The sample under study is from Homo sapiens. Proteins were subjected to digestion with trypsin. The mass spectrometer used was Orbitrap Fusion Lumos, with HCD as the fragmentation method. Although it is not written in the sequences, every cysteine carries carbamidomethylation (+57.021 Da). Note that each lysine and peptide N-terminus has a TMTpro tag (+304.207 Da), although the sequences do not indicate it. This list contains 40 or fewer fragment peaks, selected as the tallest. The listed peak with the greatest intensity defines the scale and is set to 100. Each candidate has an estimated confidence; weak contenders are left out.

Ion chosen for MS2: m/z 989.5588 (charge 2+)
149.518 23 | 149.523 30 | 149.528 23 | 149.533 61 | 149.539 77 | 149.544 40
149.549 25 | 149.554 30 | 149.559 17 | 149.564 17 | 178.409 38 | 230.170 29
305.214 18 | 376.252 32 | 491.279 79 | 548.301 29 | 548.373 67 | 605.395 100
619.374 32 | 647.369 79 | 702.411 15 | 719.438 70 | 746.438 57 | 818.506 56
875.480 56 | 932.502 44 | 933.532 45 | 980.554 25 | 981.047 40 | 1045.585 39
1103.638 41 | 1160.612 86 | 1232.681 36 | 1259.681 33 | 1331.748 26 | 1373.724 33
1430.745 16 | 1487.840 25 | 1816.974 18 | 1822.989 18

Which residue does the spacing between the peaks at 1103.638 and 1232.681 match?
The residue mass of glutamate (E) is 129.043, which matches the gap of 129.043.

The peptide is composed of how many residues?
Residue count: 14.

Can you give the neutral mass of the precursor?
The value is 1977.103 Da, the product of (m/z − 1.00728) and 2.

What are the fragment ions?
548.37 [y2 +PK], 605.40 [y3 +G], 719.44 [y4 +N], 818.51 [y5 +V], 933.53 [y6 +D], 1103.64 [y8 +GI], 1232.68 [y9 +E], 1331.75 [y10 +V], 1487.84 [y12 +GV], 376.25 [b1 +A], 491.28 [b2 +D], 548.30 [b3 +G], 647.37 [b4 +V], 746.44 [b5 +V], 875.48 [b6 +E], 932.50 [b7 +G], 1045.59 [b8 +I], 1160.61 [b9 +D], 1259.68 [b10 +V], 1373.72 [b11 +N], 1430.75 [b12 +G], 702.41 [y4-NH3], 619.37 [a4], 980.55 [precursor-H2O++], 981.05 [precursor-NH3++], 305.21 [cleaved tag]

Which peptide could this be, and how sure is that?
1. ADGVVEGIDVNGPK [secure, 99%]

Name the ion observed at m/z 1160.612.
The signal at m/z 1160.612 corresponds to b9, namely the first 9 residues (ADGVVEGID), charge 1+.

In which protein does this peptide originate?
UBX domain-containing protein 7 (UBXN7, O94888), residues 399 to 412.

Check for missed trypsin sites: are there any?
Missed sites: 0.

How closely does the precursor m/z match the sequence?
Calculated m/z 989.5587 implies an error of +0.1 ppm.